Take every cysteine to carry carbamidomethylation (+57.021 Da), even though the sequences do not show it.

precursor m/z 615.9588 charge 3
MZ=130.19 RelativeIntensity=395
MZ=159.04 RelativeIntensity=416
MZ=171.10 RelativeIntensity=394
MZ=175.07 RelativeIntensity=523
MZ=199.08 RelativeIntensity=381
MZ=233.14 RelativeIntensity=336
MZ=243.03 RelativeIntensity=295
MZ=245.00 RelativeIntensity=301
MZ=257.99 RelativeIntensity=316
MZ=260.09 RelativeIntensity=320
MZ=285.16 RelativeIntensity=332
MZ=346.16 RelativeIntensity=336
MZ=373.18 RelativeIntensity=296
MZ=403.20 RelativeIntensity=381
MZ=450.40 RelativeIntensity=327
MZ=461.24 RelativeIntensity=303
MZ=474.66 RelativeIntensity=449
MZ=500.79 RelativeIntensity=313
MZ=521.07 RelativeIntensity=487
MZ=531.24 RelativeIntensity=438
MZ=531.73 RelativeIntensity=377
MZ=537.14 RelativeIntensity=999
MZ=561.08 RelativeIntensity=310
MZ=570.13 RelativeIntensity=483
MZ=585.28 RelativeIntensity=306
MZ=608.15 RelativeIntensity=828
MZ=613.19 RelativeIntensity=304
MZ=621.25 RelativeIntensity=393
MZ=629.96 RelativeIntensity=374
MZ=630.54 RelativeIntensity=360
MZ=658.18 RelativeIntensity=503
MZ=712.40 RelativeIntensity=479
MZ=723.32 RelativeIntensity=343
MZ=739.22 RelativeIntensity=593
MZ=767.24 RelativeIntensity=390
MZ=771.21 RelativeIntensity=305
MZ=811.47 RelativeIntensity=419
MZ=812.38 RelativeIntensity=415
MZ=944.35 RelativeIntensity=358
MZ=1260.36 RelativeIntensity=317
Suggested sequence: TPFLEWDWLHNMEK (almost certain)
Modifications: none; Backbone bonds with an ion: 7 of 13; Protein match: N-acetyltransferase (Tery_4569, Q10W29); Organism: Trichodesmium erythraeum; Neutral mass: 1844.855 Da; Residues the ladder does not order: T1-P2, L4-E5, D7-W8, N11-K14
Fragment matches:
MZ=130.19 RelativeIntensity=395 ann=?
MZ=159.04 RelativeIntensity=416 ann=immonium W
MZ=171.10 RelativeIntensity=394 ann=a2
MZ=175.07 RelativeIntensity=523 ann=?
MZ=199.08 RelativeIntensity=381 ann=b2
MZ=233.14 RelativeIntensity=336 ann=?
MZ=243.03 RelativeIntensity=295 ann=?
MZ=245.00 RelativeIntensity=301 ann=?
MZ=257.99 RelativeIntensity=316 ann=?
MZ=260.09 RelativeIntensity=320 ann=?
MZ=285.16 RelativeIntensity=332 ann=?
MZ=346.16 RelativeIntensity=336 ann=b3
MZ=373.18 RelativeIntensity=296 ann=?
MZ=403.20 RelativeIntensity=381 ann=?
MZ=450.40 RelativeIntensity=327 ann=?
MZ=461.24 RelativeIntensity=303 ann=?
MZ=474.66 RelativeIntensity=449 ann=?
MZ=500.79 RelativeIntensity=313 ann=?
MZ=521.07 RelativeIntensity=487 ann=y4
MZ=531.24 RelativeIntensity=438 ann=?
MZ=531.73 RelativeIntensity=377 ann=?
MZ=537.14 RelativeIntensity=999 ann=y8(2+)
MZ=561.08 RelativeIntensity=310 ann=?
MZ=570.13 RelativeIntensity=483 ann=?
MZ=585.28 RelativeIntensity=306 ann=?
MZ=608.15 RelativeIntensity=828 ann=?
MZ=613.19 RelativeIntensity=304 ann=?
MZ=621.25 RelativeIntensity=393 ann=?
MZ=629.96 RelativeIntensity=374 ann=y9(2+)
MZ=630.54 RelativeIntensity=360 ann=?
MZ=658.18 RelativeIntensity=503 ann=y5
MZ=712.40 RelativeIntensity=479 ann=?
MZ=723.32 RelativeIntensity=343 ann=?
MZ=739.22 RelativeIntensity=593 ann=?
MZ=767.24 RelativeIntensity=390 ann=?
MZ=771.21 RelativeIntensity=305 ann=y6
MZ=811.47 RelativeIntensity=419 ann=?
MZ=812.38 RelativeIntensity=415 ann=?
MZ=944.35 RelativeIntensity=358 ann=?
MZ=1260.36 RelativeIntensity=317 ann=?

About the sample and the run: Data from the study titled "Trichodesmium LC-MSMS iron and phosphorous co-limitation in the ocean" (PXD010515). Species sampled: Trichodesmium erythraeum IMS101. Recorded for this sample: strain: IMS101. The proteins had been digested by trypsin. The instrument was Orbitrap Fusion. Fragment masses are of low resolution, good to about 0.5 m/z.